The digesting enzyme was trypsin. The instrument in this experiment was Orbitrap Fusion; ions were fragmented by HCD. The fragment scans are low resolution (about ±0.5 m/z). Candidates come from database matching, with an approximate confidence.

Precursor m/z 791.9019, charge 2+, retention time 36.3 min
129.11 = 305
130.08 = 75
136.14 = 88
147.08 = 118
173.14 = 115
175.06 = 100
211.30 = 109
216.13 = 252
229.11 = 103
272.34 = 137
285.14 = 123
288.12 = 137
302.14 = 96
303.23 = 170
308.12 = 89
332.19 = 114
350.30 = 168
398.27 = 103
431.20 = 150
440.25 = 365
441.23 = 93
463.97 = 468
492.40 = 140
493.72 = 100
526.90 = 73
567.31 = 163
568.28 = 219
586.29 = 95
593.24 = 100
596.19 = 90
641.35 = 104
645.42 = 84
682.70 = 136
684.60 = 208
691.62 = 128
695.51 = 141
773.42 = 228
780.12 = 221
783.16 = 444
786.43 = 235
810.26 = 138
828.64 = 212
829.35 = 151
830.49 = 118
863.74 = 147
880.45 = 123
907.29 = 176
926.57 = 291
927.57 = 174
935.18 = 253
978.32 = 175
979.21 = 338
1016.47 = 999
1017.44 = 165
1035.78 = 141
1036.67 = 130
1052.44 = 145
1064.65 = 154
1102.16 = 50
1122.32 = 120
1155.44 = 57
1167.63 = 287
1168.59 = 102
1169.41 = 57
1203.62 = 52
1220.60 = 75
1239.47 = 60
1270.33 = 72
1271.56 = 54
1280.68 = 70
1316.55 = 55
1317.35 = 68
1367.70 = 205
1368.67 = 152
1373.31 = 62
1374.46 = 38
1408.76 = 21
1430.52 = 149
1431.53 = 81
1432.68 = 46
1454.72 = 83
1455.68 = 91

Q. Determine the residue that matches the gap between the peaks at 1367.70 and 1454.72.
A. The distance between the peaks is 87.02, which fits the residue mass of serine (S), 87.03.

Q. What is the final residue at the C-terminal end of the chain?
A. Lysine [K].

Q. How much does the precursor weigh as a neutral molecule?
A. Applying (m/z − 1.00728) × 2 yields 1581.789 Da.

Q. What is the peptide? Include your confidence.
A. KSQSIDEIDVGTYK
Confidence in the match: confident
Other candidates: none

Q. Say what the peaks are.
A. 129.11 y1-H2O, 136.14 Imm-Y, 147.08 y1, 216.13 b2, 398.27 y7^2+, 431.20 b4, 567.31 y5, 641.35 b6-H2O, 684.60 y12^2+, 783.16 parent-H2O^2+, 1016.47 b9, 1017.44 b9 13C, 1155.44 b11-NH3, 1239.47 y11, 1367.70 y12, 1368.67 y12 13C, 1408.76 a13, 1454.72 y13, 1455.68 y13 13C

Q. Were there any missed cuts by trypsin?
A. Yes, 1; the enzyme did not cut after K1.

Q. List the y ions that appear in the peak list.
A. y1, y5, y7, y11, y12 and y13.